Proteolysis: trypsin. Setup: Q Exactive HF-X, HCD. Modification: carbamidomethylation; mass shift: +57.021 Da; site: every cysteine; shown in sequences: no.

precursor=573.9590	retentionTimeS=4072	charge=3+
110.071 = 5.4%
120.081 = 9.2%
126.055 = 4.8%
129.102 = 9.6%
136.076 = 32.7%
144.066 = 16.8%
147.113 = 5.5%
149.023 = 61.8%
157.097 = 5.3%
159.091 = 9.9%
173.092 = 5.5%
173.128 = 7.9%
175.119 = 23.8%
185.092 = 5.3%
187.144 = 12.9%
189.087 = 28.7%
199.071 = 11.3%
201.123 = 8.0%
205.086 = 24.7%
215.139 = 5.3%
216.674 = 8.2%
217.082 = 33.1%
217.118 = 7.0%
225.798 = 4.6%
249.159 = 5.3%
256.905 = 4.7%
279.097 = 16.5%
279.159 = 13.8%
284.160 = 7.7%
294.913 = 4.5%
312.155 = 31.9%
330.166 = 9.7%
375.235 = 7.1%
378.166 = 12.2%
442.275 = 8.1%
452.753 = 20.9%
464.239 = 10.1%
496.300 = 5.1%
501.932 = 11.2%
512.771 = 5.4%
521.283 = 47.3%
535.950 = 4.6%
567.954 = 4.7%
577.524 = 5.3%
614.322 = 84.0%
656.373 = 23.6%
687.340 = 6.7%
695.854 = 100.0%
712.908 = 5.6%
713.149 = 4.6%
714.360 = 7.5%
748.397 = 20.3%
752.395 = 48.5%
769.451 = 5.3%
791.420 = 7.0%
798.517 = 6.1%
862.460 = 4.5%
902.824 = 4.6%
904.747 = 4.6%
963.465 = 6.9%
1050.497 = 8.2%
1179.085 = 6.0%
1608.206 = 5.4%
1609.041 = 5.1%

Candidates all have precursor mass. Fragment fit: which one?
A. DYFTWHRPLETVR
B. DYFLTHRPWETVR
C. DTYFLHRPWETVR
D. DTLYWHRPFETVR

D, sequence DTLYWHRPFETVR.

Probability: 99%
Peak identities: y1 175.119 | y3 375.235 | y6 748.397 | y7 2+ 452.753 | y8 2+ 521.283 | y9 2+ 614.322 | y10 2+ 695.854 | y10 3+ 464.239 | y11 2+ 752.395 | y11 3+ 501.932 | b2 217.082 | b3 330.166 | y8-NH3 2+ 512.771 | y10-NH3 2+ 687.340 | b2-H2O 199.071 | b3-H2O 312.155 | a2 189.087 | p-H2O 3+ 567.954 | int TV-CO 173.128 | int TL-CO 187.144 | int TV 201.123 | int TL 215.139 | int FET 378.166 | immonium H 110.071 | immonium F 120.081 | immonium Y 136.076 | immonium W 159.091